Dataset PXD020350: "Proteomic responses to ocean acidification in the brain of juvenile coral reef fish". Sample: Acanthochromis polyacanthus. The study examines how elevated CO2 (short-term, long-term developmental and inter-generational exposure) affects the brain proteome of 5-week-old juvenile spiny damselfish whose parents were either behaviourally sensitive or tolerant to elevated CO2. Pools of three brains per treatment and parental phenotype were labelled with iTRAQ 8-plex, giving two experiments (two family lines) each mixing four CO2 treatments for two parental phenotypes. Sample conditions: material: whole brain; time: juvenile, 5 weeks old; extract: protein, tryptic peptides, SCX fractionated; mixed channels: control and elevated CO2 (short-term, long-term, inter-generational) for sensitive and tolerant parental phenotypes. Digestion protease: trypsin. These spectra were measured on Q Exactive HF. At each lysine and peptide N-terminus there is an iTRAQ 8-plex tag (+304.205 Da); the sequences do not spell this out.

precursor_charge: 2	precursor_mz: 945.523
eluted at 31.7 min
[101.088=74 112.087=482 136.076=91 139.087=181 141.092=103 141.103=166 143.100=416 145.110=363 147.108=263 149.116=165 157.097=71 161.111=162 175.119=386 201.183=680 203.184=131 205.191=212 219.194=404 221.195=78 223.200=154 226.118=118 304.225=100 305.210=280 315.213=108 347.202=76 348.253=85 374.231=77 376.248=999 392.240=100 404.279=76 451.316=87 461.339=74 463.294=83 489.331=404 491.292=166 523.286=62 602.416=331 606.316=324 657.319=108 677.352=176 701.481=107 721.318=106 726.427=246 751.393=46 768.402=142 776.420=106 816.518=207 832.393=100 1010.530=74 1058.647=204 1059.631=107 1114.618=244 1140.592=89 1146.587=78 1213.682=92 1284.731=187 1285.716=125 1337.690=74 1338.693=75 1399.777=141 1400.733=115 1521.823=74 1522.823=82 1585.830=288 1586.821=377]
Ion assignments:
175.119: y_1
726.427: y_6
1114.618: y_10
1213.682: y_11
1284.731: y_12
1399.777: y_13
491.292: b_1
606.316: b_2
677.352: b_3
776.420: b_4
463.294: a_1
112.087: Imm-R-17
305.210: cleaved tag
Putative peptide: WDAVSTSIPQVVQR [good]
Formula: C77[13C]7H136N23[15N]O25; Calculated mass: 1889.0314 Da; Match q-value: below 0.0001; Precursor neutral mass: 1889.031 Da; Residues whose order the peaks leave open: S5-I8, P9-Q13